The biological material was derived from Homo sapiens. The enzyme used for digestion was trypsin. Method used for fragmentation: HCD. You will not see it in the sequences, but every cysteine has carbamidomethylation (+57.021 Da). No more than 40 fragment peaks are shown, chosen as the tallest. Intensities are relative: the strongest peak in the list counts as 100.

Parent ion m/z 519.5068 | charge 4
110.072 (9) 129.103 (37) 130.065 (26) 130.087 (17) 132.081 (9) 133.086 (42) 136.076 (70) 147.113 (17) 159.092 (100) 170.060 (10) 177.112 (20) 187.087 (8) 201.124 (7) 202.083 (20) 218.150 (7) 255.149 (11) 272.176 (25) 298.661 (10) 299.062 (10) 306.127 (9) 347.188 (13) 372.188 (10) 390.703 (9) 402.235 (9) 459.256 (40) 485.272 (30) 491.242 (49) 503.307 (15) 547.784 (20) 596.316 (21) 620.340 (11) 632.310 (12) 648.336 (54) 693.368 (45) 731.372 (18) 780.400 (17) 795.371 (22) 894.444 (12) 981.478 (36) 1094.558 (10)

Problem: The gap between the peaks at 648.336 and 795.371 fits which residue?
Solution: Gap: 147.035 | Match: methionine (M) with oxidation | Residue mass: 147.035

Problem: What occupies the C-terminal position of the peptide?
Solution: Residue: lysine (K).

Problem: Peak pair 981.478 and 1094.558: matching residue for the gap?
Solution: The gap is 113.080, which matches leucine or isoleucine (L/I), residue mass 113.084.

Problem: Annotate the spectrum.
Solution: y1 147.11 | y2 218.15 | y4 402.24 | y5 459.26 | y6 596.32 | y6^2 298.66 | y7 693.37 | y7^2 347.19 | y8 780.40 | y8^2 390.70 | y9 894.44 | y10 981.48 | y10^2 491.24 | y11 1094.56 | y11^2 547.78 | b3 372.19 | b4 485.27 | b5 648.34 | b6 795.37 | y1-18 129.10 | y1-17 130.09 | y2-17 201.12 | y12-17^2 632.31 | b6-64 731.37 | a5 620.34 | int SN 202.08 | imm(H) 110.07 | imm(Y) 136.08 | imm(W) 159.09

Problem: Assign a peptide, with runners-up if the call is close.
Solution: KQDLYM(+15.99)WLSNSPHGPSAK (almost certain)